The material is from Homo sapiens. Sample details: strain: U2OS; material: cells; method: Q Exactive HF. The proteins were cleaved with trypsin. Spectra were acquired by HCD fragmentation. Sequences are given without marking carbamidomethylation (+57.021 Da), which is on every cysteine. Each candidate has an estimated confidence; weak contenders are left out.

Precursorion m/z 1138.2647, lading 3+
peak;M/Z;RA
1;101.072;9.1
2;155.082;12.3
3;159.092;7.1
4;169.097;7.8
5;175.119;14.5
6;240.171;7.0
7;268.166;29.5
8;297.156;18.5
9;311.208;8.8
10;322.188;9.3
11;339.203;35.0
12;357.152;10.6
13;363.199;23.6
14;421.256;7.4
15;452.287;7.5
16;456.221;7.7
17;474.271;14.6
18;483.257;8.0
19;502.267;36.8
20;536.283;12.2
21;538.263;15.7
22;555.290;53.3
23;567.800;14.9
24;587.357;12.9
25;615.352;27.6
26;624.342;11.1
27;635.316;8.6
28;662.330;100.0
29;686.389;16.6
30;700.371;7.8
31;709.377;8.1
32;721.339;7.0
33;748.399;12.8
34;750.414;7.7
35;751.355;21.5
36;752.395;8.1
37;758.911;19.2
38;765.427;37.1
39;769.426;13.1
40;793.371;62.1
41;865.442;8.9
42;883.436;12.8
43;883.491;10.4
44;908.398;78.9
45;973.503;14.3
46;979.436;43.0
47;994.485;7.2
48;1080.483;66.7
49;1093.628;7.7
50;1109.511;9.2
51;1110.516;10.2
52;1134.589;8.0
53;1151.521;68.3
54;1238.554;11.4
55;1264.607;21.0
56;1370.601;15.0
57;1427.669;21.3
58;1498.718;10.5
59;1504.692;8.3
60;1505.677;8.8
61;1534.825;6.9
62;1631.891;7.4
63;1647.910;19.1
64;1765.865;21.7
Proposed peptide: VVNNQPLPSNALSTVLPGLAYLATADMPAMSTR, 99%
Mods: none
Error: +5.6 ppm
Source protein: Sarcoma antigen 1 (SAGE1, Q9NXZ1)
Taxon: Homo sapiens
Measured neutral mass: 3411.772 Da
Residues whose order the peaks leave open: V1-Q5, P6-L7, P8-A11, L12-V15, P17-L19, P28-M30, S31-T32
Fragment assignments:
- immonium Q, 101.072
- int(PG), 155.082
- int(PA), 169.097
- y1, 175.119
- int(LPG), 268.166
- int(QPL), 339.203
- int(NNQ), 357.152
- y3, 363.199
- int(VNNQ), 456.221
- int(PSNAL), 483.257
- int(PGLAY), 502.267
- b5-NH3, 538.263
- b5, 555.290
- int(PGLAYL), 615.352
- b6-NH3, 635.316
- y6, 662.330
- b7-NH3, 748.399
- b7, 765.427
- y7, 793.371
- y17++, 883.436
- y8, 908.398
- y9, 979.436
- y10, 1080.483
- b11, 1134.589
- y11, 1151.521
- y12, 1264.607
- y13, 1427.669
- y14, 1498.718
- b15, 1534.825
- b16, 1647.910
- y17, 1765.865